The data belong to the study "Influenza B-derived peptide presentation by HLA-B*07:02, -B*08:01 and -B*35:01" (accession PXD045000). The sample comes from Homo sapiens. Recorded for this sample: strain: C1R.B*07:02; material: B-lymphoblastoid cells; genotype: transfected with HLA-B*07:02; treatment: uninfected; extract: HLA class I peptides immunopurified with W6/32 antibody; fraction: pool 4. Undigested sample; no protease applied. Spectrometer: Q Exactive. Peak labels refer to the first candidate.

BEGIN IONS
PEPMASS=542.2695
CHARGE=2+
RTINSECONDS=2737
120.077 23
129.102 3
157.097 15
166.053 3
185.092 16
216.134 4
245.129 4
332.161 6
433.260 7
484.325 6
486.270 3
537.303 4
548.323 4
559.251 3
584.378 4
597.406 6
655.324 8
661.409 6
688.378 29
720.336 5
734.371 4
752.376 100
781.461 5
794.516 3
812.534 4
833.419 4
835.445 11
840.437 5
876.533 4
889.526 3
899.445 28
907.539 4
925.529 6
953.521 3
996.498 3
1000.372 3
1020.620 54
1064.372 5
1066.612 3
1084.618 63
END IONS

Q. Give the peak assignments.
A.
157.097	a2
166.053	y1
185.092	b2
332.161	b3
655.324	y5
688.378	y6-CH4SO
734.371	y6-H2O
752.376	y6
835.445	y7-CH4SO
899.445	y7
996.498	y8

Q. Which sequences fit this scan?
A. SPFPSRVFM(ox)
How sure: firm, 99%

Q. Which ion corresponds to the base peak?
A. m/z: 752.376 | Ion: y6 | Description: the last 6 residues (PSRVFM), charge 1+

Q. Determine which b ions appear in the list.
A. b2 and b3.